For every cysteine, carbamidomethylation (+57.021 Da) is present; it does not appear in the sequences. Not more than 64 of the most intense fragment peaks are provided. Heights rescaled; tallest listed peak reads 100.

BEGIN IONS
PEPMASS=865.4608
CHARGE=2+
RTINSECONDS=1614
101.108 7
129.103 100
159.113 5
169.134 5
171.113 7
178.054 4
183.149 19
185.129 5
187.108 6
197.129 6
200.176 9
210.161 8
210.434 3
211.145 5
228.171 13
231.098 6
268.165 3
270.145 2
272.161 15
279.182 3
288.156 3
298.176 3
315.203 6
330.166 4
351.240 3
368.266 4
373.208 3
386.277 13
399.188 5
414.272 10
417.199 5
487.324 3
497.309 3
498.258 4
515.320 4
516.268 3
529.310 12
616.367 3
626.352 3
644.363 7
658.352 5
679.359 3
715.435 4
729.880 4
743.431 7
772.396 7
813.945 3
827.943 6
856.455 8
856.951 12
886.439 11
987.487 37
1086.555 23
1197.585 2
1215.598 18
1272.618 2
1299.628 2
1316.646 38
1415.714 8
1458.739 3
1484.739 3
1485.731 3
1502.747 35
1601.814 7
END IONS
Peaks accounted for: 272.161 -> y3 +PVG, 373.208 -> y4 +T, 529.310 -> y5 +R, 658.352 -> y6 +E, 772.396 -> y7 +N, 886.439 -> y8 +N, 987.487 -> y9 +T, 1086.555 -> y10 +V, 1215.598 -> y11 +E, 1316.646 -> y12 +T, 1415.714 -> y13 +V, 1502.747 -> y14 +S, 1601.814 -> y15 +V, 228.171 -> b2 +KV, 315.203 -> b3 +S, 414.272 -> b4 +V, 515.320 -> b5 +T, 644.363 -> b6 +E, 743.431 -> b7 +V, 679.359 -> b12^2, 729.880 -> b13^2 +T, 827.943 -> b15^2 +PV, 1197.585 -> y11-H2O, 1299.628 -> y12-NH3, 1484.739 -> y14-H2O, 1485.731 -> y14-NH3, 210.161 -> b2-H2O, 211.145 -> b2-NH3, 298.176 -> b3-NH3, 497.309 -> b5-H2O, 626.352 -> b6-H2O, 101.108 -> a1, 200.176 -> a2, 386.277 -> a4, 487.324 -> a5, 616.367 -> a6, 715.435 -> a7, 856.455 -> parent-H2O^2, 856.951 -> parent-NH3^2, 159.113 -> int VS-CO, 169.134 -> int PV-CO, 187.108 -> int VS, 197.129 -> int PV, 231.098 -> int TE, 270.145 -> int SVT-H2O, 288.156 -> int SVT, 330.166 -> int VTE, 417.199 -> int SVTE
Possible sequences: {"KVSVTEVTNNERTPVG": "very high, 99%"}
Mass error: +3.7 ppm; Bonds covered: 14 of 15; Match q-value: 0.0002; Precursor neutral mass: 1728.907 Da

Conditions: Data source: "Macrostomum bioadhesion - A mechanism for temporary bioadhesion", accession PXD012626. The sample was taken from Macrostomum lignano. The sample: strain: DV1; material: tail tissue; extract: deglycosylated. Digestion enzyme: Lys-N. For these measurements the instrument was Q Exactive and fragmentation was done by HCD.